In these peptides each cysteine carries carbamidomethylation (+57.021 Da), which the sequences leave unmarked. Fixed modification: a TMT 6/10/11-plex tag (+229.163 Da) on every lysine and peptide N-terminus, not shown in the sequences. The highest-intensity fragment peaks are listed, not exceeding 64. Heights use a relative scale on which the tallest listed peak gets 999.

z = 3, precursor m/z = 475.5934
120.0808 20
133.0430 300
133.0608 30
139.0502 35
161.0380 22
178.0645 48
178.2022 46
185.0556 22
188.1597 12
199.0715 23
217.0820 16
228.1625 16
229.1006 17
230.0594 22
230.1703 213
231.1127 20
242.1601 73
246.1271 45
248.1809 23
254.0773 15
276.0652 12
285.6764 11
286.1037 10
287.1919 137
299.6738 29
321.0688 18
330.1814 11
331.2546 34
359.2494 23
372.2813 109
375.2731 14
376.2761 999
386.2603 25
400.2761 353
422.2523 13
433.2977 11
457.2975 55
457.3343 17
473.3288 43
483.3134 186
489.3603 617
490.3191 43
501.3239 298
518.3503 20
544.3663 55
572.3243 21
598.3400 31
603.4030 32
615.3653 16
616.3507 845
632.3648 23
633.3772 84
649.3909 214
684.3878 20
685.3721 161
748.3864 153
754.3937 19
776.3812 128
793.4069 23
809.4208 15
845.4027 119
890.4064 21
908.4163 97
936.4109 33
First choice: GLTDCCLK
Probability: 99%
PTMs: only the fixed ones; Formula: C54[13C]8H107N13[15N]2O18S2; Theoretical neutral mass: 1423.7569 Da; Mass error: +1.0 ppm; Bonds covered: 7 of 7; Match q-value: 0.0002; Protein: Mitochondrial ornithine transporter 1 (Slc25a15, Q9WVD5); Species: Mus musculus; Measured neutral mass: 1423.758 Da; Residues whose order the peaks leave open: none
Ion assignments: y1 +K at 376.2761; y2 +L at 489.3603; y3 +C at 649.3909; y4 +C at 809.4208; b1 +G at 287.1919; b2 +L at 400.2761; b3 +T at 501.3239; b4 +D at 616.3507; b5 +C at 776.3812; b6 +C at 936.4109; y1-NH3 at 359.2494; y3-NH3 at 632.3648; b3-H2O at 483.3134; b4-H2O at 598.3400; a2 at 372.2813; a3 at 473.3288; a5 at 748.3864; a6 at 908.4163; int. TD-H2O at 199.0715; int. TD at 217.0820; int. DC at 276.0652; int. CC at 321.0688; imm(C(cam)) at 133.0430; cleaved tag at 230.1703

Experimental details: Organism of origin: Mus musculus. Sample details: run type: fraction series; material: liver; genotype: Hlcs floxed; time: 24 h fasted; tmt mix: eGFP-injected control and iCre-injected Hlcs liver knockout; fraction: 5. Protein digestion was performed with trypsin. Peptides were fragmented with HCD and the spectra were recorded on Orbitrap Fusion Lumos.